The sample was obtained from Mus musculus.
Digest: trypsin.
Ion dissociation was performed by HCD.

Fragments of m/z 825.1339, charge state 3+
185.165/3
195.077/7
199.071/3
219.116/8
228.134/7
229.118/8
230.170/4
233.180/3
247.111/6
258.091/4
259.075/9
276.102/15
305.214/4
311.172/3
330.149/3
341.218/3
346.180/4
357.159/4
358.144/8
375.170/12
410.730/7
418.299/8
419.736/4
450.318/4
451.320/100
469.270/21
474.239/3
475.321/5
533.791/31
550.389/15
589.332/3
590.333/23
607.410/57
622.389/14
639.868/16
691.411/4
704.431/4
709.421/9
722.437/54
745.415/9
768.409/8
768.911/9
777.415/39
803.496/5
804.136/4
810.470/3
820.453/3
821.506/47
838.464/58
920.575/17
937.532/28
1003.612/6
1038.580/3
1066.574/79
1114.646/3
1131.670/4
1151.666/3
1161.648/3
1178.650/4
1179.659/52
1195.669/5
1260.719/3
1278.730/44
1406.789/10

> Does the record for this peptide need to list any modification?
Yes, specifically a TMTpro tag on the N-terminus, oxidation on M11 and a TMTpro tag on K17.

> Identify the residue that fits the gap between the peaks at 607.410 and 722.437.
The step is 115.027; aspartate (D) has residue mass 115.027 and matches it.

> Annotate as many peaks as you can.
y1 (451.320), y2 (550.389), y3 (607.410), y4 (722.437), y5 (821.506), y6 (920.575), y8 (1195.669), b1 (418.299), b2 (475.321), b3 (622.389), b4 (709.421), b5 (838.464), b6 (937.532), b7 (1066.574), b8 (1179.659), b9 (1278.730), b10 (1406.789), y4-H2O (704.431), y5-H2O (803.496), y7-CH4SO (1003.612), y8-CH4SO (1131.670), y8-NH3 (1178.650), y8-H2O++ (589.332), b4-H2O (691.411), b5-H2O (820.453), b8-H2O (1161.648), b9-H2O (1260.719), a5 (810.470), a7 (1038.580), a8 (1151.666), int. M[+15.9949]V-CO (219.116), int. VQ (228.134), int. EV (229.118), int. M[+15.9949]V (247.111), int. QM[+15.9949] (276.102), int. LVQ (341.218), int. M[+15.9949]VV (346.180), int. VQM[+15.9949] (375.170), int. VQM[+15.9949]V (474.239), intact tag (305.214)

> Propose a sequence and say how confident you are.
1) [+304.2071]-LGFSEVELVQM[+15.9949]VVDGVK[+304.2071] [very high, 99%]

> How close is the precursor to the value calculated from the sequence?
The computed m/z is 825.1338; the error is therefore +0.2 ppm.